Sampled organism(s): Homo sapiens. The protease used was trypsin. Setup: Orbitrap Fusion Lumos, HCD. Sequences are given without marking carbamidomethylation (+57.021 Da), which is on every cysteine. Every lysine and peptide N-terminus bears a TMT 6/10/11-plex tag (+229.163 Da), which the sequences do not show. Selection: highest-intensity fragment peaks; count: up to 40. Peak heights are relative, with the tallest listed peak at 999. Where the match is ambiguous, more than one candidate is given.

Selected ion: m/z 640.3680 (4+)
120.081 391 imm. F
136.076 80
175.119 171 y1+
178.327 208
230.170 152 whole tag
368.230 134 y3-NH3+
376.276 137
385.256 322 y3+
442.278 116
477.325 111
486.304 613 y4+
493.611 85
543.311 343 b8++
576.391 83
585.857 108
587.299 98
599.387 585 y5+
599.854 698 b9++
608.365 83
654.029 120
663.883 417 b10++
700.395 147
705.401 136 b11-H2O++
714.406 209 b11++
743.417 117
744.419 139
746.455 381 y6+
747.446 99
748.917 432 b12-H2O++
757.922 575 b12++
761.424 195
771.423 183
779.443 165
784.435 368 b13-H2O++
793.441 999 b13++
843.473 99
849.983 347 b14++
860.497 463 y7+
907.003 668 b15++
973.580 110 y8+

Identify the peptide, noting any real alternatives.
IGTADRELIQTSALNFLTPLR
Conf.: 99%

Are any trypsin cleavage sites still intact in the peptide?
n = 1; after R6.

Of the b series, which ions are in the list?
b8, b9, b10, b11, b12, b13, b14 and b15.

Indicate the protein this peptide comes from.
Endophilin-B1 (SH3GLB1, Q9Y371), residues 128 to 148.